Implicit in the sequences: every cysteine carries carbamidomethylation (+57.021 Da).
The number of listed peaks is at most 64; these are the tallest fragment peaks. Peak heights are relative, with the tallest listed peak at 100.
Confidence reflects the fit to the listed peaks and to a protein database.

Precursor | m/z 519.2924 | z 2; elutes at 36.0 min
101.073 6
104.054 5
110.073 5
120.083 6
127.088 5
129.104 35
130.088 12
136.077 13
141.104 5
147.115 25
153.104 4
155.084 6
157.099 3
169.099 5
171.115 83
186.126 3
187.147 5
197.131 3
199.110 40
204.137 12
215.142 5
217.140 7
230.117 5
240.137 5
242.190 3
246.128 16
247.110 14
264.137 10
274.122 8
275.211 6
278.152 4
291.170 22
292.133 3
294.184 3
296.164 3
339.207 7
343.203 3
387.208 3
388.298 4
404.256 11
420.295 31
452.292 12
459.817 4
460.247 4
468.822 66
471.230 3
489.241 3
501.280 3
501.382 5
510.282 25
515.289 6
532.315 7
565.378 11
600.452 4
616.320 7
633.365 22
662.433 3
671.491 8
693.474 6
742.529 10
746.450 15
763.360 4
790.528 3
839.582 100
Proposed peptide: QYLTQISGK
Chance of being right: 0.99
Precursor mass error: +14.4 ppm | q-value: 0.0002 | Measured neutral mass: 1036.570 Da | Stretches of unproven order: Q1-Y2
Labelled peaks: a1 (101.073); y1-H2O (129.104); y1-NH3 (130.088); imm(Y) (136.077); y1 (147.115); y2-H2O (186.126); y2 (204.137); a2 (264.137); b2-H2O (274.122); y3 (291.170); b2 (292.133); internal LTQ (343.203); b3-H2O (387.208); y4 (404.256); b4-NH3 (489.241); prec-H2O++ (510.282); y5-NH3 (515.289); y5 (532.315); b5-H2O (616.320); y6 (633.365); y7 (746.450)

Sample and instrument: The proteins were cleaved with trypsin. Spectra were recorded on Q Exactive HF-X using HCD fragmentation.